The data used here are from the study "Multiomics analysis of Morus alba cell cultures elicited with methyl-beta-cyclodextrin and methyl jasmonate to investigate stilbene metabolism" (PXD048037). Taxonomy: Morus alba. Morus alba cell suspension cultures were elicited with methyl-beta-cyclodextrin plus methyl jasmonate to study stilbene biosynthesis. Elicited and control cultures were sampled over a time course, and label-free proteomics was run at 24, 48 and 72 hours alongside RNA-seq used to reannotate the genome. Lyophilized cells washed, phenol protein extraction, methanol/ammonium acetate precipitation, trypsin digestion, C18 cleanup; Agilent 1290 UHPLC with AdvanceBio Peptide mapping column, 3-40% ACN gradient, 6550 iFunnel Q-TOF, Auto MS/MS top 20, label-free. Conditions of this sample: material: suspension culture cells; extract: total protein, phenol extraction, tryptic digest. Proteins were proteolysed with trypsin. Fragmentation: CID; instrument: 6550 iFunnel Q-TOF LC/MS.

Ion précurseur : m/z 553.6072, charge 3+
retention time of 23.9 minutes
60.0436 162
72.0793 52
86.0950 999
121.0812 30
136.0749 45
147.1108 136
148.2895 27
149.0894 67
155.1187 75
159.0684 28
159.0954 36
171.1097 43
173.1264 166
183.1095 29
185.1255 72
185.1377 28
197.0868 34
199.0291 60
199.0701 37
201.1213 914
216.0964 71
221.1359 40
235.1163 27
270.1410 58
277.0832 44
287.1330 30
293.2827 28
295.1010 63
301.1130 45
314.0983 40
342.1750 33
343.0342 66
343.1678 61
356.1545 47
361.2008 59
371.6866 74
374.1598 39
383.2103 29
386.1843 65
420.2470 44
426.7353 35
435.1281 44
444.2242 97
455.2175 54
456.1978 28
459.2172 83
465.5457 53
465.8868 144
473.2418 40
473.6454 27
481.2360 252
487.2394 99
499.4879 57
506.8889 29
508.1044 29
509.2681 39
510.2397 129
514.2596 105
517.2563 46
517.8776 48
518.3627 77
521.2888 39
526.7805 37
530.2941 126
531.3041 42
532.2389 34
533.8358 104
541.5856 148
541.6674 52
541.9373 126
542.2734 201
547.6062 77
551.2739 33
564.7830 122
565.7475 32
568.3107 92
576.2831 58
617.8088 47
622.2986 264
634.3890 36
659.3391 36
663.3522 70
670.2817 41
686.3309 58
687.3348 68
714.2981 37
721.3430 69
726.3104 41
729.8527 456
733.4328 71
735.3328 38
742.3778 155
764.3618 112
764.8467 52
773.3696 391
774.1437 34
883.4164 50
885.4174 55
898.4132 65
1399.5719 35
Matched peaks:
ion	m/z
y5	530.2941
y7	742.3778
y7(2+)	371.6866
y9(2+)	514.2596
y10(2+)	564.7830
y11(2+)	622.2986
y12(2+)	686.3309
y13(2+)	729.8527
y14(2+)	773.3696
b2	201.1213
b8(2+)	459.2172
y3-NH3	343.1678
y13-NH3(2+)	721.3430
y14-H2O(2+)	764.3618
y14-NH3(2+)	764.8467
b2-H2O	183.1095
b3-H2O	270.1410
a2	173.1264
prec-H2O(3+)	547.6062
int LG	171.1097
int SQ	216.0964
imm(S)	60.0436
imm(L/I)	86.0950
Interpretation: LSSQDTERPDLGNAR - 99%
Molecular formula: C66H111N23O27
Intensity explained: 51%
Bond coverage: 8 of 14
From protein: Electron transfer flavoprotein alpha subunit C-terminal domain-containing protein (L484_000227, W9SFV2)
Protein positions: 46-60
Precursor neutral mass: 1657.800 Da
Order taken from the database: E7-R8, P9-D10, L11-R15